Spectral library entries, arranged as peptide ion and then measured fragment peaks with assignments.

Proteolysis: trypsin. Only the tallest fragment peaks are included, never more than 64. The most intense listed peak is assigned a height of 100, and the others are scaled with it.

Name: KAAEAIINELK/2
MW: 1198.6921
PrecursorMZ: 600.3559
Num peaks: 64
84.045 10 Imm-E-H2O
84.081 79 Imm-K-NH3
86.097 82 Imm-L/I
101.108 3 a_1
102.056 14 Imm-E
110.072 20
115.087 28
120.081 9
122.081 4
129.102 94 y_1-H2O
130.087 20 y_1-NH3
136.076 9
141.066 3
143.081 21
147.113 35 y_1
155.118 3
157.134 100
172.072 3
183.113 7 b_2-NH3
185.128 16
185.165 15
198.088 3
200.140 14 b_2
201.087 15
213.160 4
216.098 8
218.150 9
228.134 4
242.150 9
244.094 4
260.197 19 y_2
272.124 14 internal AAE
311.172 6
317.219 8
343.163 20 internal AAEA
357.177 10 internal INE
432.247 8
456.247 4
471.263 7 b_5
503.283 3 y_4
520.814 3
529.819 7
545.328 15
584.340 8 b_6
591.841 7 prec-NH3++
616.363 13 y_5
631.380 11
644.398 10
682.273 3
697.425 7 b_7
744.467 14
745.466 14
773.438 12
800.483 11 y_7
844.474 10
857.546 7
858.541 8
928.579 8
929.553 9
940.508 7 b_9
1000.574 14 y_9
1015.548 19
1016.539 11
1071.601 14 y_10
How sure: 0.99